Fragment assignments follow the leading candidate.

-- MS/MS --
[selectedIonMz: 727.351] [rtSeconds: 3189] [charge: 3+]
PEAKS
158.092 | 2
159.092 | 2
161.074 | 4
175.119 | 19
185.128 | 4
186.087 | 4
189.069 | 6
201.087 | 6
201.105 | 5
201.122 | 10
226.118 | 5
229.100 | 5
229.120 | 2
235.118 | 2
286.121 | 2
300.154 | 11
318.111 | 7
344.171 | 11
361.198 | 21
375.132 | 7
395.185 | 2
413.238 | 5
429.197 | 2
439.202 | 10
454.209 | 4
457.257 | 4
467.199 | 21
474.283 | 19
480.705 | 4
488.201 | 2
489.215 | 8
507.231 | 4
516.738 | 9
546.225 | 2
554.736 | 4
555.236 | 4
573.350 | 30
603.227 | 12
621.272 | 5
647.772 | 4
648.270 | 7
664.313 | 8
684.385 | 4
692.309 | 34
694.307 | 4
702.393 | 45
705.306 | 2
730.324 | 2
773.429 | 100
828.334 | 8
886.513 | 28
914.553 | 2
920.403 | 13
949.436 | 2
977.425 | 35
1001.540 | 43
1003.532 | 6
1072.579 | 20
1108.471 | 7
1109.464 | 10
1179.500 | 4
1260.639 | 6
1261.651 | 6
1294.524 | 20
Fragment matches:
175.119 → y1
361.198 → y2
474.283 → y3
573.350 → y4
702.393 → y5
773.429 → y6
886.513 → y7
1001.540 → y8
1072.579 → y9
1260.639 → y11
186.087 → b2
467.199 → b5
621.272 → b7
692.309 → b8
395.185 → b9++
920.403 → b10
977.425 → b11
489.215 → b11++
1108.471 → b12
554.736 → b12++
1179.500 → b13
1294.524 → b14
647.772 → b14++
344.171 → y2-NH3
457.257 → y3-NH3
684.385 → y5-H2O
480.705 → b11-NH3++
546.225 → b12-NH3++
158.092 → a2
439.202 → a5
664.313 → a8
949.436 → a11
161.074 → int. MG-CO
185.128 → int. IA
189.069 → int. MG
201.087 → int. AE
201.105 → int. PM-CO
201.122 → int. DI-CO
226.118 → int. PGA
229.100 → int. PM
229.120 → int. DI
235.118 → int. HP
286.121 → int. PMG
300.154 → int. ADI
318.111 → int. MAD
375.132 → int. GMAD
413.238 → int. IAEV
429.197 → int. DIAE
454.209 → int. PGAPM
488.201 → int. PMGMA
603.227 → int. PMGMAD
159.092 → Imm-W
555.236 → b12++ isotope
1261.651 → y11 isotope
Leading candidate: ANSGHPGAPMGMADIAEVLWR (confidence 99%)
Mods: none | Matched intensity: 92% | Precursor neutral mass: 2179.031 Da

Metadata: Proteins were cut into peptides with trypsin. The instrument was Q Exactive.